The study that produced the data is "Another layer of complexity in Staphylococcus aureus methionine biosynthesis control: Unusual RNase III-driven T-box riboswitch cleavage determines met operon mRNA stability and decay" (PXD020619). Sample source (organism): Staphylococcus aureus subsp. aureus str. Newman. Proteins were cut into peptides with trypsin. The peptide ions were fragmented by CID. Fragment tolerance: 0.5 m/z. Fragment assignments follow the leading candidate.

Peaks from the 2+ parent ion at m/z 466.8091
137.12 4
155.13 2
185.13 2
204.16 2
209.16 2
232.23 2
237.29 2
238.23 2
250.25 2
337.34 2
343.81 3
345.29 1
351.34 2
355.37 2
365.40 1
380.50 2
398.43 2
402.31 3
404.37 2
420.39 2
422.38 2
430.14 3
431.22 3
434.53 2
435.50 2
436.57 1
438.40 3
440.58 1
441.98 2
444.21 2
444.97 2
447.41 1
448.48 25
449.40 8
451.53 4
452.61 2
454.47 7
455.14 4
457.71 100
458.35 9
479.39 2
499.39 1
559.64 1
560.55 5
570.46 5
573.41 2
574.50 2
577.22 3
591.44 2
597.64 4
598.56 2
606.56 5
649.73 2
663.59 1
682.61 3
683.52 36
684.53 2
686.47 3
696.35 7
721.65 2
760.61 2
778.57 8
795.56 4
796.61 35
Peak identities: 137.12 = y1-H2O, 457.71 = precursor-H2O++, 570.46 = y6, 683.52 = y7, 684.53 = y7 isotope, 760.61 = b8-H2O, 778.57 = b8, 796.61 = y8
Leading candidate: K[+8.0142]ILATSVGK[+8.0142] - confident
Monoisotopic mass: 931.6037 Da; Mass error: -0.1 ppm; Share of listed intensity explained: 53%; Bonds covered: 4 of 8